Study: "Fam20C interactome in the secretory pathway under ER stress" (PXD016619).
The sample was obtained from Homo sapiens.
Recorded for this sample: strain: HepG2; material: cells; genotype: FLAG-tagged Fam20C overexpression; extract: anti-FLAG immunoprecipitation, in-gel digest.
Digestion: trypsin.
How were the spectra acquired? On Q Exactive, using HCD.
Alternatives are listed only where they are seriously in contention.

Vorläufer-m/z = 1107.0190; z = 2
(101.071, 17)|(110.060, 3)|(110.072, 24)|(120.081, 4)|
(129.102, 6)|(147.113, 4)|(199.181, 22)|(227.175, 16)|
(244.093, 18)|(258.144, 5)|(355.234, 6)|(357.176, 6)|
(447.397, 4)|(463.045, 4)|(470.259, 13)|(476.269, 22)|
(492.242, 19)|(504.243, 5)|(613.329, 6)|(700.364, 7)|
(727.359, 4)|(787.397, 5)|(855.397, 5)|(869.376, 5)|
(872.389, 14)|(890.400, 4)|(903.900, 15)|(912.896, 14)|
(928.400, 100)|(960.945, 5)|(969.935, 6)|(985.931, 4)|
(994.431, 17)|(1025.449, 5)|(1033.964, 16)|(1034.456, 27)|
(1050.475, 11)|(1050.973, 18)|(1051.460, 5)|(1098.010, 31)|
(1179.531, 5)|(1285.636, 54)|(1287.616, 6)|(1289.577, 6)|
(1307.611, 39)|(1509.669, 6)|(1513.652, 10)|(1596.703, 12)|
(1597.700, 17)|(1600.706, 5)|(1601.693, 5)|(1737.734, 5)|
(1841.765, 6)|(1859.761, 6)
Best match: ILQDFSSDPSSNLSSHSLEK and a sodium ion in place of a proton (+21.982 Da), position not fixed by the fragments
Conf.: 90%
From protein: Extracellular serine/threonine protein kinase FAM20C (FAM20C, Q8IXL6)
Location: 90-109
Observed mass: 2212.023 Da
Annotation:
(101.071, 17) <immonium Q>|(110.060, 3) <?>|(110.072, 24) <immonium H>|(120.081, 4) <immonium F>|
(129.102, 6) <y1-H2O>|(147.113, 4) <y1>|(199.181, 22) <a2>|(227.175, 16) <b2>|
(244.093, 18) <internal QD>|(258.144, 5) <y2-H2O>|(355.234, 6) <b3>|(357.176, 6) <internal LQD>|
(447.397, 4) <?>|(463.045, 4) <?>|(470.259, 13) <b4>|(476.269, 22) <y4>|
(492.242, 19) <?>|(504.243, 5) <internal LQDF>|(613.329, 6) <y5>|(700.364, 7) <y6>|
(727.359, 4) <?>|(787.397, 5) <y7>|(855.397, 5) <?>|(869.376, 5) <b16 2+>|
(872.389, 14) <y16 2+>|(890.400, 4) <?>|(903.900, 15) <b17-H2O 2+>|(912.896, 14) <b17 2+>|
(928.400, 100) <b8>|(960.945, 5) <b18-NH3 2+>|(969.935, 6) <?>|(985.931, 4) <?>|
(994.431, 17) <?>|(1025.449, 5) <b9>|(1033.964, 16) <b19 2+>|(1034.456, 27) <?>|
(1050.475, 11) <y19 2+>|(1050.973, 18) <y19 2+ iso1>|(1051.460, 5) <?>|(1098.010, 31) <precursor-H2O 2+>|
(1179.531, 5) <?>|(1285.636, 54) <y12>|(1287.616, 6) <?>|(1289.577, 6) <?>|
(1307.611, 39) <?>|(1509.669, 6) <y14>|(1513.652, 10) <b14>|(1596.703, 12) <y15>|
(1597.700, 17) <y15 iso1>|(1600.706, 5) <b15>|(1601.693, 5) <?>|(1737.734, 5) <?>|
(1841.765, 6) <y17-NH3>|(1859.761, 6) <?>